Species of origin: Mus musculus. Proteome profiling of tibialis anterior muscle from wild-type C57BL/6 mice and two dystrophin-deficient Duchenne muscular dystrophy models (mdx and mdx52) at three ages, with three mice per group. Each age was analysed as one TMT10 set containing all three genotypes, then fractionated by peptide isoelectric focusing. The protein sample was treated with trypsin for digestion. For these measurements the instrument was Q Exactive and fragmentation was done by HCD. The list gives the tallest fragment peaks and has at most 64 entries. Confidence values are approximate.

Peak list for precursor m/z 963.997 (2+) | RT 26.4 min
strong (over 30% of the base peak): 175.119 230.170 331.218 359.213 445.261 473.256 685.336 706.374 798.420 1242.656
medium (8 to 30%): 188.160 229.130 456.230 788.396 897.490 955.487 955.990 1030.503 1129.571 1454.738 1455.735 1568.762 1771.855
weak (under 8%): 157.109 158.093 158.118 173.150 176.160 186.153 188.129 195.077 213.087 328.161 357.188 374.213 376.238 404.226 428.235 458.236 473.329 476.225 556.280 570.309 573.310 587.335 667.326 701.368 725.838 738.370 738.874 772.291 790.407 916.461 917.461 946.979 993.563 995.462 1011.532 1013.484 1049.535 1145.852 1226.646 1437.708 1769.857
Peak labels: 175.119 y1 +R, 374.213 y3 +QA, 573.310 y5 +QA, 701.368 y6 +Q, 788.396 y7 +S, 916.461 y8 +Q, 1030.503 y9 +N, 1129.571 y10 +V, 1242.656 y11 +I, 1454.738 y13 +PD, 359.213 b1 +(tmt)-E, 473.256 b2 +N, 570.309 b3 +P, 685.336 b4 +D, 798.420 b5 +I, 897.490 b6 +V, 1011.532 b7 +N, 157.109 y1-H2O, 158.093 y1-NH3, 229.130 y2-NH3, 357.188 y3-NH3, 556.280 y5-NH3, 1013.484 y9-NH3, 1437.708 y13-NH3, 456.230 b2-NH3, 667.326 b4-H2O, 331.218 a1, 955.487 prec-NH3 2+, 213.087 internal PD, 328.161 internal QQA, 230.170 cleaved tag, 955.990 prec-NH3 2+ iso1, 1455.735 y13 iso1
Peptide matches: {"(tmt)-ENPDIVNQSQQAQAR": "secure"}
Elemental formula: C76[13C]4H132N25[15N]O29; Cleavages seen: 12 of 14; Protein match: E3 ubiquitin-protein ligase ARIH2 (Arih2, Q9Z1K6); Location: 344-358; Protein's organism: Mus musculus; Precursor neutral mass: 1925.979 Da; Residues whose order the peaks leave open: Q11-A12, Q13-A14